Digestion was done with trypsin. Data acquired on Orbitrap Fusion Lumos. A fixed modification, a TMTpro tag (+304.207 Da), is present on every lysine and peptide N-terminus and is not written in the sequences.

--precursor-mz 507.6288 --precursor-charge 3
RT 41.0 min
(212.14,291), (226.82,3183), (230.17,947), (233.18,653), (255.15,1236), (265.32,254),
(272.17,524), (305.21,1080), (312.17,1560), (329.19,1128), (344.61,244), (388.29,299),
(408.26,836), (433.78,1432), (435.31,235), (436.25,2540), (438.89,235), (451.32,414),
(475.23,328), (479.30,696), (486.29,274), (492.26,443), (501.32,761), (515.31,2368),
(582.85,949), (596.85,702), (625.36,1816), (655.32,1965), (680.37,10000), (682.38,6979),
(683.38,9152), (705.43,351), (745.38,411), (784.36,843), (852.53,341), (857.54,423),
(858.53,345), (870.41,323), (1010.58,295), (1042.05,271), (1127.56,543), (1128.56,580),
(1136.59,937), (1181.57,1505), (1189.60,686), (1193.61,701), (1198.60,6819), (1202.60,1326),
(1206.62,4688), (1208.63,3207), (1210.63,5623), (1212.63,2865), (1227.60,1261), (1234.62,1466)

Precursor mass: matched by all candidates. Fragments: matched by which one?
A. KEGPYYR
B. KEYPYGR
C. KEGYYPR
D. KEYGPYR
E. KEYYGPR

E; KEYYGPR. Match counts for b and y ions: 3 for A, 5 for B, 5 for C, 5 for D and 9 for E.

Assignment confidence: firm
Peak identities:
255.15 → y2-NH3
272.17 → y2
305.21 → tag ion
312.17 → y3-NH3
329.19 → y3
433.78 → b2++
475.23 → y4-NH3
492.26 → y4
515.31 → b3++
596.85 → b4++
625.36 → b5++
655.32 → y5
784.36 → y6